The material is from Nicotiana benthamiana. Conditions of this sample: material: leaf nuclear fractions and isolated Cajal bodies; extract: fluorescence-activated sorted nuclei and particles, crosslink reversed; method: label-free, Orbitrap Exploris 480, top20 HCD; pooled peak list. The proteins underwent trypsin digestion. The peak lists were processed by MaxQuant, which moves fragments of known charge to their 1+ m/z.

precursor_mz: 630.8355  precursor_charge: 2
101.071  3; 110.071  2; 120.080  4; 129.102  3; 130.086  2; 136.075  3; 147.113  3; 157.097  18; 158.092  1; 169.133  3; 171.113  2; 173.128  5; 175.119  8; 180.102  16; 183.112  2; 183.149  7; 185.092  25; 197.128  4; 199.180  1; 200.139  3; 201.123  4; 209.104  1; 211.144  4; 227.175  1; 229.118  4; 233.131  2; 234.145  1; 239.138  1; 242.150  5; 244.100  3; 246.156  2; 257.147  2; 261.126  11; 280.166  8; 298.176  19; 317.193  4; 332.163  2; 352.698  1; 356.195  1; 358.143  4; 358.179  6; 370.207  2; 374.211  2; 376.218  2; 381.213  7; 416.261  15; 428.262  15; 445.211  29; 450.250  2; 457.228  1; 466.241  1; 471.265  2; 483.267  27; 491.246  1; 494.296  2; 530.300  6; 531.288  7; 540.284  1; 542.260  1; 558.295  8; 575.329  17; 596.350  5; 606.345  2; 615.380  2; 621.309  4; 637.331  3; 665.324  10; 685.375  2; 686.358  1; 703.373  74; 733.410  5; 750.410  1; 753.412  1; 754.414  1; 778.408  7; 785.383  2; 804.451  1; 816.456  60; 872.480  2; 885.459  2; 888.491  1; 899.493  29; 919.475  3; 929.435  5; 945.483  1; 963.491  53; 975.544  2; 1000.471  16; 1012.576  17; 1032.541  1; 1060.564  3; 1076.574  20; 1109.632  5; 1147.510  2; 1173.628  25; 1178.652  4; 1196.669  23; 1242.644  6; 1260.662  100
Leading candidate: SPIM[Oxidation]IATDVAAR
Match confidence: confident, 99%
Close rivals: nothing close
Modifications: oxidation on M4 | Formula: C53H93N15O18S | Calculated mass: 1259.6544 Da | Intensity explained: 69% | Backbone bonds with an ion: 10 of 11 | Precursor neutral mass: 1259.656 Da | Residues the ladder does not order: A6-T7
Peaks accounted for:
157.10  a2
158.09  y1-NH3
171.11  int VA
175.12  y1
183.15  int PI-CO
185.09  b2
211.14  int PI
233.13  int IM[Oxidation]-CO
242.15  int VAA
246.16  y2
261.13  int IM[Oxidation]
280.17  b3-H2O
298.18  b3
317.19  y3
332.16  int M[Oxidation]IA
358.18  int PIM[Oxidation]
374.21  int IM[Oxidation]I
381.21  b4-CH4SO
416.26  y4
445.21  b4
471.27  int PIM[Oxidation]I
494.30  b5-CH4SO
530.30  a5
531.29  y5
540.28  b5-H2O
558.30  b5
703.37  y7
816.46  y8
899.49  y9-CH4SO
945.48  y9-H2O
963.49  y9
1012.58  y10-CH4SO
1076.57  y10
1109.63  y11-CH4SO
1173.63  y11
1260.66  precursor